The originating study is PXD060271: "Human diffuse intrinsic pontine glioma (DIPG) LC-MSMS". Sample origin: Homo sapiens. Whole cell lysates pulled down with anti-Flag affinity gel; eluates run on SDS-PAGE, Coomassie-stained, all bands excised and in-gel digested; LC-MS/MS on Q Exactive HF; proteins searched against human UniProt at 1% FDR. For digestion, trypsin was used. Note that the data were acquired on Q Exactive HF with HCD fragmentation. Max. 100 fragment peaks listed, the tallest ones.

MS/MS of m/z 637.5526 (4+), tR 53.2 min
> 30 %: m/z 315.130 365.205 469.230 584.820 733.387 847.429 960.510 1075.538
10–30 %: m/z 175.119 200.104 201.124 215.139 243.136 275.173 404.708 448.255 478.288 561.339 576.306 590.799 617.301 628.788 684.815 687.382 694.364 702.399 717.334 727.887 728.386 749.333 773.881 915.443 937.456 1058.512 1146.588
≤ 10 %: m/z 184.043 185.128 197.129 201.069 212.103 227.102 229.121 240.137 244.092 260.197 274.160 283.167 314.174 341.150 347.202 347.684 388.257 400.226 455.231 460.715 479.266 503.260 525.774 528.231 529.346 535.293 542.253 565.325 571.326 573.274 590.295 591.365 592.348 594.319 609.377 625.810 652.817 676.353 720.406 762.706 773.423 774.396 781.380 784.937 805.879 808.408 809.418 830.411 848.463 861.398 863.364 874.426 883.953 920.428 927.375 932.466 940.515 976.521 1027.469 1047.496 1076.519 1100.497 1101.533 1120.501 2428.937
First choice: RAHLSENELEALEKNDM(+15.99)EQM(+15.99)K
Confidence in the match: 0.99
PTMs: oxidation on M17 and oxidation on M20 | Formula: C103H171N31O40S2 | Share of listed intensity explained: 27% | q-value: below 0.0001 | Stretches of unproven order: R1-H3, K14-D16, M17-K21
Peaks accounted for: 528.231: y8^2; 684.815: y11^2; 749.333: y12^2; 805.879: y13^2; 365.205: b3; 478.288: b4; 565.325: b5; 283.167: b5^2; 694.364: b6; 347.684: b6^2; 808.408: b7; 404.708: b7^2; 937.456: b8; 469.230: b8^2; 525.774: b9^2; 590.295: b10^2; 625.810: b11^2; 455.231: b12^3; 617.301: b16^3; 863.364: y7-CH4SO; 1120.501: y9-CH4SO; 652.817: y11-CH4SO^2; 717.334: y12-CH4SO^2; 773.881: y13-CH4SO^2; 861.398: y14-H2O^2; 274.160: b5-H2O^2; 676.353: b6-H2O; 920.428: b8-NH3; 460.715: b8-NH3^2; 314.174: internal LEA; 809.418: b7 M+1